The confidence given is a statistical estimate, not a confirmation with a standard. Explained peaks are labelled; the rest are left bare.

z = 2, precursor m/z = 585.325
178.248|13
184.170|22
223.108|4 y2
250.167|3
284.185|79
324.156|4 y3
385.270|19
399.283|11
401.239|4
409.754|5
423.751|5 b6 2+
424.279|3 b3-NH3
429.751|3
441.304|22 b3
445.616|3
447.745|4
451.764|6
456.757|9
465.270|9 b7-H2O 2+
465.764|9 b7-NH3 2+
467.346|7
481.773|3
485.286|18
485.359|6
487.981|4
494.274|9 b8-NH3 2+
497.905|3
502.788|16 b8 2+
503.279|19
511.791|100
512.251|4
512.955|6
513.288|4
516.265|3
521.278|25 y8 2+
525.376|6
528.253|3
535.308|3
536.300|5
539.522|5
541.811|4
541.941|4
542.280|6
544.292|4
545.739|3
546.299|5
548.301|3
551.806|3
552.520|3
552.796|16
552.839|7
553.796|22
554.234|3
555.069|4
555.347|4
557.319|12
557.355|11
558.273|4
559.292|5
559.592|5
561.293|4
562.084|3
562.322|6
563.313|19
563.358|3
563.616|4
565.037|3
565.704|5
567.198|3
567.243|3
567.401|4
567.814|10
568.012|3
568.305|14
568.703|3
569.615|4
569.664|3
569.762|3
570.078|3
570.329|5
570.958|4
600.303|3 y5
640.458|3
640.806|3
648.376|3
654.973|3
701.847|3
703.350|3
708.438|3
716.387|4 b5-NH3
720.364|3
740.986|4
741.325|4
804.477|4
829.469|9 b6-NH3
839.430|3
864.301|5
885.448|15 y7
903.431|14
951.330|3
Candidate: KRREYLTGF
Probability correct: 99%
Molecular formula: C53H84N16O14; Matched intensity: 17%; Cleavages seen: 7 of 8; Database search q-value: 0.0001; Protein: Nucleolar protein 12 (NOL12, Q9UGY1); Location: 26-34; Species: Homo sapiens; Precursor neutral mass: 1168.635 Da

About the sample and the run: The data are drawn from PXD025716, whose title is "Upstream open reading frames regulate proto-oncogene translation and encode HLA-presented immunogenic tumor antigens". Taxonomy: Homo sapiens. The sample: material: CD34-enriched hematopoietic progenitor cells from mobilized blood; clinical group: benign (no hematological malignancy); extract: HLA class I peptides (W6/32 immunoaffinity); method: nano-LC-MS/MS, Orbitrap Fusion Lumos, CID, positive. Enzyme: none (no digestion step). Note that fragmentation was by CID.